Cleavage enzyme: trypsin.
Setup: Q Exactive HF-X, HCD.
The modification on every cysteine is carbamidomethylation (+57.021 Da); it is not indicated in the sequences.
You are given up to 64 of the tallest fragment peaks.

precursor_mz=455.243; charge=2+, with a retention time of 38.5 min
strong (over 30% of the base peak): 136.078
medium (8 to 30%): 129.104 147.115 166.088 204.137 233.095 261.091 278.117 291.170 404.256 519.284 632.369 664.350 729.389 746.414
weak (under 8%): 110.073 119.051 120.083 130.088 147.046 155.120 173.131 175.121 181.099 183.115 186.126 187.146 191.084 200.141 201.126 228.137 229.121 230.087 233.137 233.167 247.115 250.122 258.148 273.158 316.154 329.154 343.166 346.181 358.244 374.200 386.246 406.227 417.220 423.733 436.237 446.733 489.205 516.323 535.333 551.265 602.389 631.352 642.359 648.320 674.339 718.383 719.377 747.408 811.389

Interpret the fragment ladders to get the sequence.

The precursor at m/z 455.243 with charge 2+ has a neutral mass of 908.471 Da.

y ladder, read from the C-terminal end, beginning with water plus a proton (19.018):
y1 147.115: +128.097 = K
y2 204.137: +57.022 = G
y3 291.170: +87.033 = S
y4 404.256: +113.086 = L/I
y5 519.284: +115.028 = D
y6 632.369: +113.085 = L/I
y7 746.414: +114.045 = N
The last y ion falls 163.06 short of MH+, which corresponds to Y

This spectrum was matched to YNIDISGK, which has a computed mass of 908.460 Da. These steps cannot tell L from I.

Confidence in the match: very strong, 99%
Explained peaks: {"immonium Y": 136.08, "y3": 291.17, "y6": 632.37, "y5": 519.28, "b2": 278.12, "y7": 746.41, "y4": 404.26, "y2": 204.14, "y1-H2O": 129.10, "y7-NH3": 729.39, "b2-NH3": 261.09, "y1": 147.12, "int IS": 201.13, "a2": 250.12, "int NID": 343.17, "int IS-H2O": 183.12, "int ID": 229.12, "y1-NH3": 130.09, "int NI": 228.14, "int NI-CO": 200.14, "int IS-CO": 173.13, "y2-H2O": 186.13, "b4-NH3": 489.21, "y3-H2O": 273.16, "int DIS": 316.15, "int ISG": 258.15, "y4-H2O": 386.25, "precursor-NH3^2+": 446.73}
Another precursor seems to contribute: VM(ox)IDNFR [z=2] - y1 175.12, b2 247.12, y3 436.24, y4 551.27, y5 664.35, y6 811.39